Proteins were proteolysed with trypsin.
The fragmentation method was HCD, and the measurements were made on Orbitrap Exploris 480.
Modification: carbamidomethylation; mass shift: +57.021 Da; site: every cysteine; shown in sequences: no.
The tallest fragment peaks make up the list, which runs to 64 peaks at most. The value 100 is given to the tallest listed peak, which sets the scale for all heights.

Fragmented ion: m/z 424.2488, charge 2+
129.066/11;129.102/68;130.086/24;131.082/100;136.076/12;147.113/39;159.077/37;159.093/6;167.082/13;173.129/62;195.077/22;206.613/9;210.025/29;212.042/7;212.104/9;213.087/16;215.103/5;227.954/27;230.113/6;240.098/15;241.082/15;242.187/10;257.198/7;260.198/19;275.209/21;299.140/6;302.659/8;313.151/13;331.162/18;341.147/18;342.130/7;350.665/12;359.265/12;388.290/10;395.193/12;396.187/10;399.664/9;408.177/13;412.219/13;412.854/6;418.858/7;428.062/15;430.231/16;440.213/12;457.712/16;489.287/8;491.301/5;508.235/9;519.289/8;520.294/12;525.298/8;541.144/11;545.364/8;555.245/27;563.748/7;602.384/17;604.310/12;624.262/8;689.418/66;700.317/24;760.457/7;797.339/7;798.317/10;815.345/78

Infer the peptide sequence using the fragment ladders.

The neutral mass is 846.483 Da for the 2+ precursor at m/z 424.2488.

y-ion ladder, read starting at the C-terminus, from H2O plus a proton (19.018):
y1 147.113: +128.095 = K
y2 260.198: +113.085 = L/I
y3 359.265: +99.067 = V
y ion 545.364: +186.099 = perhaps W, or S + V (order unknown)
y ion 602.384: +57.020 = G
y ion 689.418: +87.034 = S
y ion 760.457: +71.039 = A
How far from the last y ion to MH+? 87.03 = S

Reading, N- to C-terminus: SASG[gap 186.099]VLK (unresolved stretches are given as masses). L = Leu or Ile.

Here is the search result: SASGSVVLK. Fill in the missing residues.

186.099: SV, 186.100 by calculation
The peptide's calculated mass is 846.481 Da.

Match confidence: very strong, 99%
Fragment matches: y1 (147.113), y2 (260.198), y3 (359.265), y5 (545.364), y6 (602.384), y7 (689.418), y8 (760.457), b2 (159.077), y1-H2O (129.102), y1-NH3 (130.086), y2-H2O (242.187), a2 (131.082), internal SGSV (331.162)